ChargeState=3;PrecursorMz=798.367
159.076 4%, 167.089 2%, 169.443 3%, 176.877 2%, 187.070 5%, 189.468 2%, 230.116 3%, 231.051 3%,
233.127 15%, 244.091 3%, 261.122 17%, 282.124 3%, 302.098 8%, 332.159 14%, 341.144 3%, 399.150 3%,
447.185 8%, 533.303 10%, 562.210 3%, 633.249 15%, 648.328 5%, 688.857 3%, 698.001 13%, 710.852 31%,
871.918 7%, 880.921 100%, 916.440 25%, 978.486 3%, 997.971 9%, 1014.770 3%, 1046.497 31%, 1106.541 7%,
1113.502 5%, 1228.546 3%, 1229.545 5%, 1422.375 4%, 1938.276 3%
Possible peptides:
#1 DADPYAPGADTRADTLDDAVTSR [highly likely]
Mods: none | Calculated mass: 2392.0779 Da | Intensity explained: 86% | Cleavages seen: 8 of 22 | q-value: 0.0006 | Source protein: LGFP repeat protein (MSMEG_2739, A0QVY4) | Organism: Mycolicibacterium smegmatis | Stretches of unproven order: D1-A2, P7-D10, T11-D17, A19-R23
Peak assignments:
880.921	y(17)^2
1046.497	y(20)^2
710.852	y(13)^2
916.440	y(18)^2
261.122	internal PY
233.127	internal PY-CO
633.249	b(6)
332.159	internal PYA
698.001	y(20)^3
533.303	y(5)
997.971	y(19)^2
302.098	b(3)
447.185	internal ADPY
871.918	y(17)-H2O^2
648.328	y(6)
187.070	b(2)
159.076	a(2)
341.144	internal PGAD
562.210	b(5)
399.150	b(4)
244.091	internal GAD

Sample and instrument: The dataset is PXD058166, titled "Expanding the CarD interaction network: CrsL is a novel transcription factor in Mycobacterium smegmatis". Sample source (organism): Mycolicibacterium smegmatis. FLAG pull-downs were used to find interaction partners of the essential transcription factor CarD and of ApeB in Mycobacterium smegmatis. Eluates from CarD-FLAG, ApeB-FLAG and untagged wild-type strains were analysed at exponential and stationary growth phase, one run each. Anti-FLAG M2 resin immunoprecipitation from lysates, elution with 3x FLAG peptide, tryptic digestion; nanoLC on Acclaim PepMap100 50 cm column coupled to Orbitrap Fusion Lumos, label-free. Recorded for this sample: material: cells; genotype: wild type (untagged); time: stationary phase (24 h); medium: Middlebrook 7H9 with 0.2% glycerol and 0.05% Tween 80; extract: anti-FLAG immunoprecipitation eluate. Digestion was done with trypsin. Fragmentation by HCD; spectra measured on Orbitrap Fusion Lumos.